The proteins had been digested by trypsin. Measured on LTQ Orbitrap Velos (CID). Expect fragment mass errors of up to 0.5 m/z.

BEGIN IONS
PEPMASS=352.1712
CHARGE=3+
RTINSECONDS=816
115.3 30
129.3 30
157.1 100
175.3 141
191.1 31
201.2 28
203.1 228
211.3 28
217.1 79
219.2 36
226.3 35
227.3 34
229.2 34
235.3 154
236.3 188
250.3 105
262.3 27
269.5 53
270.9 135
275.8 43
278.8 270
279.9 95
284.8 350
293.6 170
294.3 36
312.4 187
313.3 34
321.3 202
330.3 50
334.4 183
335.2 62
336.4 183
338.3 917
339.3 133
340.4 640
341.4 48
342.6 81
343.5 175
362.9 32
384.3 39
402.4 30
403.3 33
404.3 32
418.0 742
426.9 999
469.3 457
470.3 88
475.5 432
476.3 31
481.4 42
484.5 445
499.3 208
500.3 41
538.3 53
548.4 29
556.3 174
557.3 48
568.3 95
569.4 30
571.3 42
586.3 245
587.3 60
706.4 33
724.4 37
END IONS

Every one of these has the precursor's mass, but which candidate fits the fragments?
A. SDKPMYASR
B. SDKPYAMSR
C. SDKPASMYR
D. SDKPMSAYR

C

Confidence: near certain, 99%
Marked peaks:
- 157.1: y1-H2O
- 175.3: y1
- 203.1: b2
- 235.3: y3²⁺
- 250.3: b5²⁺
- 278.8: y4²⁺
- 284.8: b6-H2O²⁺ or y7³⁺
- 293.6: b6²⁺
- 338.3: y2
- 362.9: y6²⁺
- 418.0: y7-H2O²⁺
- 426.9: y7²⁺
- 469.3: y3
- 470.3: y3 iso1
- 475.5: y8-H2O²⁺
- 484.5: y8²⁺
- 499.3: b5
- 500.3: b5 iso1
- 538.3: y4-H2O
- 556.3: y4
- 557.3: y4 iso1
- 568.3: b6-H2O
- 586.3: b6
- 587.3: b6 iso1
- 706.4: y6-H2O
- 724.4: y6